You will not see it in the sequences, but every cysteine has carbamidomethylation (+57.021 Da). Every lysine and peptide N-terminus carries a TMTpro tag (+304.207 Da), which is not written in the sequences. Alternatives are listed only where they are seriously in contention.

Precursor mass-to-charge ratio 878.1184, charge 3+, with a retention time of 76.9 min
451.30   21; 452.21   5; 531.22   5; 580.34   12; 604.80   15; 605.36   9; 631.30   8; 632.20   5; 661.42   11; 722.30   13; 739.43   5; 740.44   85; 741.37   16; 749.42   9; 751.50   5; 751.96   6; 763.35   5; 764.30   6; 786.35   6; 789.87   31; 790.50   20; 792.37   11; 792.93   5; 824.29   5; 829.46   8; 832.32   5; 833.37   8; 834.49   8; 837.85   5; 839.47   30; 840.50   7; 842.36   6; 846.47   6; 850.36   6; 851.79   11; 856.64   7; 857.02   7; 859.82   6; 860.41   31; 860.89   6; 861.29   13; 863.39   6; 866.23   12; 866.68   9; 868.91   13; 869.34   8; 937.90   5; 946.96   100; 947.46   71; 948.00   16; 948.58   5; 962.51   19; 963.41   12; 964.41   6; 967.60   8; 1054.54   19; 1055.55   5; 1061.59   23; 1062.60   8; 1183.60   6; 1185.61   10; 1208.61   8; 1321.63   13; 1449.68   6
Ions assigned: y1 (451.30), y2 (580.34), y3 (740.44), y4 (839.47), y5 (967.60), y6 (1054.54), y7 (1183.60), y10²⁺ (786.35), b4 (749.42), b5 (863.39), b6 (962.51), b7 (1061.59), b8 (1208.61), b8²⁺ (604.80), b9 (1321.63), b9²⁺ (661.42), b10 (1449.68), b11²⁺ (789.87), b12²⁺ (833.37), b14²⁺ (946.96), y3-H2O (722.30), b5-NH3 (846.47), y1+i (452.21), y3+i (741.37), y4+i (840.50), b6+i (963.41), y6+i (1055.55), b7+i (1062.60)
Best candidate: ETDVNVVM[Oxidation]LQESQVCEK - very high
Mods: oxidation on M8
Bond coverage: 13 of 16
Source protein: Nuclear envelope integral membrane protein 1 (NEMP1, O14524)
Position in protein: 44-60
Neutral mass: 2631.333 Da
Residues the ladder does not order: E1-V4

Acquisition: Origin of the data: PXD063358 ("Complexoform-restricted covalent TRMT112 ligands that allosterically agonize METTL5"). The sample was prepared from Homo sapiens. Recorded for this sample: strain: Ramos; material: cells; extract: streptavidin enrichment of probe-labelled proteins (protein-directed ABPP); method: TMT multiplex, MS3, Orbitrap; multiplexed conditions: DMSO or competitors FWG-1A, FWG-1B, FWG-2A, FWG-2B (50 µM, 3 h) followed by alkyne probes FWG-3A, FWG-3B, FWG-4A, FWG-4B (10 µM, 1 h); fraction: 04. Digestion protease: trypsin. Fragmentation used: CID. Fragment tolerance: 0.5 m/z.